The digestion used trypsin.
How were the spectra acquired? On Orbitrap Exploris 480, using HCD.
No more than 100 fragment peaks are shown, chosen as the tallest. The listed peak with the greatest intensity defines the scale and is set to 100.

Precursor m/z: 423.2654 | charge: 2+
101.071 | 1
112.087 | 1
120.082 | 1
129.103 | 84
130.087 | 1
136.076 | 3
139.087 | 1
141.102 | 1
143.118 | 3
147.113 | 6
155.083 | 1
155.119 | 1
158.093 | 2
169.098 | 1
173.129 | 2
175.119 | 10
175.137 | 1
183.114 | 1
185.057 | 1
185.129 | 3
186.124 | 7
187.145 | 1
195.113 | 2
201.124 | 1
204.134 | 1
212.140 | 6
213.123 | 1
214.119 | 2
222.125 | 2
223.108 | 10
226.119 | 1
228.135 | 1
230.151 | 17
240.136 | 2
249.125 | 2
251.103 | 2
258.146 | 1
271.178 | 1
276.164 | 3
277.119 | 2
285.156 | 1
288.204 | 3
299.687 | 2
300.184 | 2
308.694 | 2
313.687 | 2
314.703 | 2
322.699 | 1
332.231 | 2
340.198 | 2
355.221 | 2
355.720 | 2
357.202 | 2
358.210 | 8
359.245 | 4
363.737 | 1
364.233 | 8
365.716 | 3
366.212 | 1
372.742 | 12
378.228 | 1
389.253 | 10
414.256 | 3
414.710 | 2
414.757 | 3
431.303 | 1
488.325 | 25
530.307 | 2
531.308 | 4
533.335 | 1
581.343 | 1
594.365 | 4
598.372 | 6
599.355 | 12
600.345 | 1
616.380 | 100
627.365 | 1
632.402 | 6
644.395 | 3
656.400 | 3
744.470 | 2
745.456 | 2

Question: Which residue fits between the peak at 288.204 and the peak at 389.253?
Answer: They sit 101.049 apart, and that matches threonine (T) (residue mass 101.048).

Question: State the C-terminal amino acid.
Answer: The residue is arginine (R).

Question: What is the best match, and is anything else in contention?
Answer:
- TKQVTLR (confidence 99%)

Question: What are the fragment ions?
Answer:
- 101.071: imm Q
- 112.087: imm R-NH3
- 158.093: y1-NH3+
- 173.129: internal VT-CO
- 175.119: y1+
- 183.114: internal VT-H2O
- 201.124: internal VT
- 212.140: b2-H2O+
- 213.123: b2-NH3+
- 228.135: internal QV
- 230.151: b2+
- 271.178: y2-NH3+
- 288.204: y2+
- 299.687: y5-H2O++
- 300.184: y5-NH3++
- 308.694: y5++
- 340.198: b3-H2O+
- 358.210: b3+
- 363.737: y6-H2O++
- 372.742: y6++
- 389.253: y3+
- 414.256: prec-H2O++
- 414.757: prec-NH3++
- 488.325: y4+
- 598.372: y5-H2O+
- 599.355: y5-NH3+
- 616.380: y5+
- 744.470: y6+

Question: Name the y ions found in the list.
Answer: y1, y2, y3, y4, y5 and y6.

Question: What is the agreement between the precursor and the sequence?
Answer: The calculated m/z is 423.2638, so the error is +3.8 ppm.

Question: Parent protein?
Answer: Uncharacterized protein (GFC01_09490, A0A6N7ISK4, Desulfofundulus thermobenzoicus), residues 61 to 67.

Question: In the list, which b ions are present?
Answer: b2 and b3.